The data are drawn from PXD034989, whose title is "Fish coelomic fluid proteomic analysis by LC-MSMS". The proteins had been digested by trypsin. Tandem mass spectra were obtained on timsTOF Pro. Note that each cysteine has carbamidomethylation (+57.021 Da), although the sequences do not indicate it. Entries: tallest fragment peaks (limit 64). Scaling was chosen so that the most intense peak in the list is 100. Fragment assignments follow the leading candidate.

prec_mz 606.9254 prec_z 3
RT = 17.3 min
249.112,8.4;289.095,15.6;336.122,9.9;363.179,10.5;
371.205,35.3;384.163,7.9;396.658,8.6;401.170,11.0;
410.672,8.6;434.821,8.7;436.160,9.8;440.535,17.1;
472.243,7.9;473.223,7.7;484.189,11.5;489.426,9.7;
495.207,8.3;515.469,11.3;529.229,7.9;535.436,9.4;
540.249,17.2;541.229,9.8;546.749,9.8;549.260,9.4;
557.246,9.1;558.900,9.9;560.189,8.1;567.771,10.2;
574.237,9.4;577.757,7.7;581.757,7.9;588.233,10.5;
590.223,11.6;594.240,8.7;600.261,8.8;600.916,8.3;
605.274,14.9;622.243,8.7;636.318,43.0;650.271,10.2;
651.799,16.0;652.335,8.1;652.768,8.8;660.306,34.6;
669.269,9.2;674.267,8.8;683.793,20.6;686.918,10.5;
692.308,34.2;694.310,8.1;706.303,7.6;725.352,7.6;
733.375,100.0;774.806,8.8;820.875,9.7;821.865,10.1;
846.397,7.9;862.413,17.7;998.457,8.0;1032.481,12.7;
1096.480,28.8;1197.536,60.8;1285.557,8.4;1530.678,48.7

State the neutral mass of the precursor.
By the relation M = (m/z − 1.00728) × 3, M is 1817.754 Da.

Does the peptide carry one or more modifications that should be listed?
Yes. Modification(s): oxidation on M7.

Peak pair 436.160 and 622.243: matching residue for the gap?
It works out to 186.083, which fits tryptophan (W) (residue mass 186.079).

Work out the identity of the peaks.
289.10 (b2), 336.12 (internal TSM[+15.9949]), 363.18 (internal PHQ), 371.21 (y3), 436.16 (b3), 600.92 (p-H2O 3+), 622.24 (b4), 636.32 (y5), 660.31 (y11-CH4SO 2+), 683.79 (y11-NH3 2+), 692.31 (y11 2+), 733.38 (y6), 820.88 (y13-H2O 2+), 862.41 (y7), 1032.48 (y9-CH4SO), 1096.48 (y9), 1197.54 (y10), 1530.68 (y12)

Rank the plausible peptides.
CQFWTSM[+15.9949]EPHQHSK, firm

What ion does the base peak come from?
That peak, m/z 733.375, is y6: the last 6 residues (PHQHSK), charge 1+.

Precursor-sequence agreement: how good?
Error in ppm: -3.8 (calculated m/z 606.9277).

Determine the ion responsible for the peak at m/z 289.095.
Peak at m/z 289.095, assigned b2: the first 2 residues (CQ), charge 1+.